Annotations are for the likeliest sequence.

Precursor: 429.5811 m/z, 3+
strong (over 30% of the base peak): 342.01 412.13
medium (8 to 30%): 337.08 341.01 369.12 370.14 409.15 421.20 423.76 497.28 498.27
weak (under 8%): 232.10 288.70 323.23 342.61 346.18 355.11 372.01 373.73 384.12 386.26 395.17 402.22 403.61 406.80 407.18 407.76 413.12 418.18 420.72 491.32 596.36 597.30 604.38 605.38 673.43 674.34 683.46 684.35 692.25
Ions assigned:
y2: 232.10
y3: 369.12
y4: 497.28
y5: 596.36
y6: 683.46
y6++: 342.01
b1: 491.32
b2: 604.38
b3-H2O: 673.43
prec-H2O+++: 423.76
Rank 1: [TMTpro]-WISVQHGR (prob. 99%)
Chemical formula: C52[13C]7H92N16[15N]2O14
Monoisotopic mass: 1285.7216 Da
Bond coverage: 6 of 7
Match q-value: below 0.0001
Measured neutral mass: 1285.721 Da
Stretches of unproven order: G7-R8

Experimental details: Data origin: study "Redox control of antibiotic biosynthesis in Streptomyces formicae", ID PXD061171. The sample analysed here came from Streptomyces formicae. The sample: material: whole-cell biomass; medium: SFM agar; time: 5 days growth. The digesting enzyme was trypsin. These are CID spectra acquired on Orbitrap Eclipse. Low-resolution MS/MS; allow 0.5 m/z on fragment masses.